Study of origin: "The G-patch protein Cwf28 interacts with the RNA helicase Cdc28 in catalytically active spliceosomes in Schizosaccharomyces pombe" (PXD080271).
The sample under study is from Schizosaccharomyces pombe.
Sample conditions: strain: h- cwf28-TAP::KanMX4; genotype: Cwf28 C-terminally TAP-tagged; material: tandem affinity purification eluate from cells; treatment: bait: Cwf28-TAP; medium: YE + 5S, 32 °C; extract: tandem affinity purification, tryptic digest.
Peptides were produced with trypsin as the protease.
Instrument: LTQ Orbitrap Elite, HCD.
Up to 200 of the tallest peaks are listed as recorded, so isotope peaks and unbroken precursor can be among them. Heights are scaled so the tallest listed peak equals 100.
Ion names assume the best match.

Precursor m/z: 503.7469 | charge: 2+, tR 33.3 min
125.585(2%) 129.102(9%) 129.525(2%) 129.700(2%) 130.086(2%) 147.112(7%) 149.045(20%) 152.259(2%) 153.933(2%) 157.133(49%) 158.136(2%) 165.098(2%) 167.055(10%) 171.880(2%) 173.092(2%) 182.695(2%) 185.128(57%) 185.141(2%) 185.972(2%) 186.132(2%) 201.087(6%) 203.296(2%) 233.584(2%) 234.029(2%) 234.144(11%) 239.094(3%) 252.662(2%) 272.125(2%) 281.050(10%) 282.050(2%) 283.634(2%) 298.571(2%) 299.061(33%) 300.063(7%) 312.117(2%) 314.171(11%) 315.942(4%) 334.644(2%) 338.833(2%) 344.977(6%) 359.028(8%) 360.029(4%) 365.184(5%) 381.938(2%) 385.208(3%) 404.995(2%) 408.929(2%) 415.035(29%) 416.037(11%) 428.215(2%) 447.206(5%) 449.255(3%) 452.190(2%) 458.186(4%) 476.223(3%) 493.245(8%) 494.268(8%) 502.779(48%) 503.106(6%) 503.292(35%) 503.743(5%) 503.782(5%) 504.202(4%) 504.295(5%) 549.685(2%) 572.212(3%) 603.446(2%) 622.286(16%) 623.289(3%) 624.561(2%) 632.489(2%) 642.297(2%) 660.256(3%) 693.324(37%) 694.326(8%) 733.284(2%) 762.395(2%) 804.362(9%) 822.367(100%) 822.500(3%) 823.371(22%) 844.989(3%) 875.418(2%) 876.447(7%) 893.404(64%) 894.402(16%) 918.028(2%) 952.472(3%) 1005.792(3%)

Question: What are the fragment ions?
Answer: 822.367 is y(7), 893.404 is y(8), 185.128 is b(2), 157.133 is a(2), 693.324 is y(6), 823.371 is y(7) M+1, 622.286 is y(5), 894.402 is y(8) M+1, 314.171 is b(3), 234.144 is y(2), 804.362 is y(7)-18, 129.102 is y(1)-18, 493.245 is y(4), 694.326 is y(6) M+1, 147.112 is y(1), 201.087 is int(AE), 365.184 is y(3), 447.206 is y(8)^2, 458.186 is int(EAEQ), 623.289 is y(5) M+1, 385.208 is b(4), 186.132 is b(2) M+1, 272.125 is int(AEA), 130.086 is y(1)-17, 173.092 is int(AE-28), 158.136 is a(2) M+1

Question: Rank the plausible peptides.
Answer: {"LAEAEQMSK": 0.99}

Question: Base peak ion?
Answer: m/z 822.367 is identified as y(7), representing the last 7 residues (EAEQMSK), charge 1+.

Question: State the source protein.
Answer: Pre-mRNA-splicing factor cdc5 (cdc5, P39964), residues 300 to 308.